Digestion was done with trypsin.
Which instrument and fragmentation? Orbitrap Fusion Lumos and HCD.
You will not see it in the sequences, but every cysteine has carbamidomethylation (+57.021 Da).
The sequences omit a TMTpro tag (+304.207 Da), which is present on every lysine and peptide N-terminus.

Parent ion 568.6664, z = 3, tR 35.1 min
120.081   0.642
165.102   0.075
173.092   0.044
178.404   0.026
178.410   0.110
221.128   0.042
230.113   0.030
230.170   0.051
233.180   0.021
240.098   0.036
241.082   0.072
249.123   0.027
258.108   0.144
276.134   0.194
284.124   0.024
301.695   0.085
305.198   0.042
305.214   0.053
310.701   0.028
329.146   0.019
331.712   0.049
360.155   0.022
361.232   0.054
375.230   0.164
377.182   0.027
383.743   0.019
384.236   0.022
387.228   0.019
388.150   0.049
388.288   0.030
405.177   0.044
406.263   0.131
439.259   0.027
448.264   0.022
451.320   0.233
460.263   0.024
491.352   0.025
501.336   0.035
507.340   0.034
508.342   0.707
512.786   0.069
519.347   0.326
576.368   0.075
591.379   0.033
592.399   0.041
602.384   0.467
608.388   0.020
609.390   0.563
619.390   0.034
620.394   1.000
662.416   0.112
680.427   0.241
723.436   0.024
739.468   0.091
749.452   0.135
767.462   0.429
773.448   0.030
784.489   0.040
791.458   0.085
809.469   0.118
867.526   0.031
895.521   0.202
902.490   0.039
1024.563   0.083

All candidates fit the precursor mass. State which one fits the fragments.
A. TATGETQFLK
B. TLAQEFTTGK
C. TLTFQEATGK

The answer is C. Matching b and y ions: 2 for A, 6 for B and 12 for C.

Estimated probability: 0.99
What each peak is:
120.081 → immonium F
173.092 → internal-AT
221.128 → internal-TF-CO
230.113 → internal-ATG
240.098 → internal-QE-H2O
249.123 → internal-TF
258.108 → internal-QE
276.134 → internal-FQ
305.198 → y(3)^2+
305.214 → tag ion
329.146 → internal-QEA
331.712 → y(4)-H2O^2+
377.182 → internal-TFQ
405.177 → internal-FQE
406.263 → b(1)
451.320 → y(1)
460.263 → y(6)-H2O^2+
491.352 → a(2)
501.336 → b(2)-H2O
508.342 → y(2)
519.347 → b(2)
591.379 → y(3)-H2O
592.399 → a(3)
602.384 → b(3)-H2O
609.390 → y(3)
620.394 → b(3)
662.416 → y(4)-H2O
680.427 → y(4)
739.468 → a(4)
749.452 → b(4)-H2O
767.462 → b(4)
791.458 → y(5)-H2O
809.469 → y(5)
867.526 → a(5)
895.521 → b(5)
1024.563 → b(6)